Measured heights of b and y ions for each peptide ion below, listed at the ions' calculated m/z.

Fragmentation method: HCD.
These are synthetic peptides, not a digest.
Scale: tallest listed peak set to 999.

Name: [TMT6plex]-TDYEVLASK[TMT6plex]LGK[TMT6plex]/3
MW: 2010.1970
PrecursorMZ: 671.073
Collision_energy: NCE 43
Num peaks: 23
331.218 240 b1
376.276 270 y1
433.297 599 y2
446.245 999 b2
452.323 50 y4(2+)
495.839 110 y5(2+)
531.358 130 y6(2+)
546.381 350 y3
587.900 110 y7(2+)
609.308 200 b3
637.434 70 y8(2+)
701.955 20 y9(2+)
733.419 40 b9(2+)
738.351 639 b4
783.487 60 y10(2+)
789.961 20 b10(2+)
837.419 340 b5
841.000 30 y11(2+)
903.639 50 y4
950.503 170 b6
990.671 80 y5
1061.708 110 y6
1174.792 50 y7

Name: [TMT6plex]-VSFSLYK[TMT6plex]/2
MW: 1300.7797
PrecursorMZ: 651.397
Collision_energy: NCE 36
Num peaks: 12
329.239 739 b1
376.276 589 y1
416.271 440 b2
539.339 579 y2
563.339 280 b3
650.371 480 b4
652.423 270 y3
739.455 460 y4
763.455 450 b5
886.524 300 y5
926.518 270 b6
973.556 999 y6

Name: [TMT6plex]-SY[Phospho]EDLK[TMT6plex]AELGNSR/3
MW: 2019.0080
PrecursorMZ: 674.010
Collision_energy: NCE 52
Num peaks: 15
175.119 999 y1
262.151 380 y2
317.202 579 b1
376.194 130 y3
433.215 340 y4
546.299 569 y5
560.232 170 b2
608.864 60 y9(2+)
637.825 140 b6(2+)
675.342 110 y6
689.274 190 b3
737.865 50 b8(2+)
746.379 260 y7
804.301 929 b4
917.385 150 b5

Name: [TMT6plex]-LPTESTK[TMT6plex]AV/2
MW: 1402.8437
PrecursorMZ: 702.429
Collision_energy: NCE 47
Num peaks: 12
343.254 999 b1
440.307 40 b2
541.355 40 b3
546.381 170 y3
647.429 100 y4
670.397 70 b4
734.461 130 y5
757.429 50 b5
858.477 20 b6
863.504 60 y6
964.551 50 y7
1061.604 140 y8

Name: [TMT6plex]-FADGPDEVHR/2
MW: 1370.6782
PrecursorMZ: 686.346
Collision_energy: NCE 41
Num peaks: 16
175.119 659 y1
312.178 110 y2
377.239 280 b1
411.246 200 y3
448.276 160 b2
540.289 480 y4
563.303 739 b3
620.324 160 b4
655.316 20 y5
752.369 60 y6
809.390 999 y7
832.404 390 b6
924.417 60 y8
961.446 410 b7
995.454 110 y9
1060.515 140 b8

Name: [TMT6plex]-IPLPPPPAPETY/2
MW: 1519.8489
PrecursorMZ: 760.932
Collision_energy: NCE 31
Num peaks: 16
182.081 90 y1
283.129 210 y2
343.254 220 b1
412.171 20 y3
440.307 50 b2
509.224 509 y4
553.391 999 b3
580.261 10 y5
650.444 210 b4
677.314 30 y6
747.497 60 b5
774.367 160 y7
871.420 70 y8
968.472 110 y9
1012.639 629 b8
1238.735 30 b10

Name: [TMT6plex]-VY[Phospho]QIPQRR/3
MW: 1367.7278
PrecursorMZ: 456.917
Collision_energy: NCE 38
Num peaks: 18
166.114 20 y2(2+)
175.119 509 y1
230.143 20 y3(2+)
278.669 999 y4(2+)
329.239 280 b1
331.220 20 y2
335.211 50 y5(2+)
399.241 110 y6(2+)
459.279 50 y3
520.755 90 y7(2+)
556.331 350 y4
572.268 450 b2
597.815 90 b7(2+)
669.415 20 y5
700.327 599 b3
813.411 130 b4
1038.522 10 b6
1040.504 10 y7

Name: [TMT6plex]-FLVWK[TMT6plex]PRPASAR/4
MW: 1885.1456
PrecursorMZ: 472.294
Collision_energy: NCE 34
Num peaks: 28
175.119 629 y1
246.156 30 y2
251.143 200 y5(2+)
333.188 100 y3
371.235 30 y8(3+)
377.239 240 b1
377.720 410 y7(2+)
404.225 100 y4
433.261 130 y9(3+)
462.632 709 b7(3+)
466.284 120 y10(3+)
490.323 490 b2
494.983 10 b8(3+)
501.278 999 y5
503.979 280 y11(3+)
518.662 60 b9(3+)
547.673 230 b10(3+)
556.349 40 y8(2+)
566.868 809 b5(2+)
571.352 360 b11(3+)
589.391 320 b3
615.394 20 b6(2+)
649.388 80 y9(2+)
698.922 50 y10(2+)
754.432 10 y7
755.464 100 y11(2+)
775.470 30 b4
821.006 20 b10(2+)

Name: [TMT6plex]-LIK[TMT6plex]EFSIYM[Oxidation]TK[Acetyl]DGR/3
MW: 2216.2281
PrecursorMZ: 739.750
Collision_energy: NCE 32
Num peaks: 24
175.119 70 y1
232.140 999 y2
343.254 140 b1
347.167 40 y3
407.302 50 b3(2+)
456.338 80 b2
471.823 310 b4(2+)
517.273 90 y4
545.357 290 b5(2+)
588.873 380 b6(2+)
618.321 80 y5
645.415 450 b7(2+)
726.947 350 b8(2+)
765.356 30 y6
800.465 90 b9(2+)
850.989 60 b10(2+)
881.456 30 y12(2+)
928.419 70 y7
937.998 90 y13(2+)
993.555 180 b12(2+)
1022.065 40 b13(2+)
1041.503 40 y8
1128.535 40 y9
1289.823 30 b7

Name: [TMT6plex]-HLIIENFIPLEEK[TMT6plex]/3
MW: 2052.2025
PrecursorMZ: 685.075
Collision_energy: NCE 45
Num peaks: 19
240.660 50 b2(2+)
297.202 140 b3(2+)
353.744 90 b4(2+)
367.229 609 b1
376.276 280 y1
418.266 100 b5(2+)
422.753 10 y5(2+)
475.287 30 b6(2+)
480.313 999 b2
505.318 250 y2
548.821 30 b7(2+)
593.397 929 b3
634.361 320 y3
706.481 240 b4
747.445 170 y4
835.524 200 b5
844.498 360 y5
949.567 210 b6
1096.635 20 b7

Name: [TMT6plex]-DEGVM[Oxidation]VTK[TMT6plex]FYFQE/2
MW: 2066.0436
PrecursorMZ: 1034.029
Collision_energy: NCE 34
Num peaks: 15
276.119 117 y2
345.197 999 b1
423.187 91 y3
474.240 921 b2
531.261 584 b3
630.330 882 b4
667.873 376 b8(2+)
741.407 415 b9(2+)
822.939 402 b10(2+)
876.433 195 b6
896.473 337 b11(2+)
960.503 208 b12(2+)
1090.577 428 y6
1191.625 402 y7
1290.693 169 y8

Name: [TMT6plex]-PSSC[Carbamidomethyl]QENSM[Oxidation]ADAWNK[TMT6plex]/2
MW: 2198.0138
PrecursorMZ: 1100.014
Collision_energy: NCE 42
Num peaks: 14
327.223 50 b1
376.276 999 y1
414.255 619 b2
490.319 969 y2
501.287 460 b3
661.318 470 b4
676.398 450 y3
747.435 839 y4
789.376 420 b5
862.462 170 y5
918.419 619 b6
933.499 160 y6
1032.462 410 b7
1119.494 190 b8

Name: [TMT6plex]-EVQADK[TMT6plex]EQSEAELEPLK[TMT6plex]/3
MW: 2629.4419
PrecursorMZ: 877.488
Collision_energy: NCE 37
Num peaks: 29
293.710 30 y3(2+)
359.213 330 b1
376.276 519 y1
458.281 170 b2
489.360 80 y2
565.335 60 b6(2+)
586.413 999 y3
629.856 150 b7(2+)
657.377 60 b4
693.885 180 b8(2+)
715.455 170 y4
737.401 100 b9(2+)
772.404 320 b5
801.922 230 b10(2+)
828.539 140 y5
837.441 160 b11(2+)
901.962 360 b12(2+)
930.030 110 y12(2+)
957.582 80 y6
958.504 130 b13(2+)
1023.026 220 b14(2+)
1028.619 80 y7
1071.552 10 b15(2+)
1087.091 30 y15(2+)
1136.625 30 y16(2+)
1157.661 30 y8
1244.694 30 y9
1258.704 20 b7
1372.752 20 y10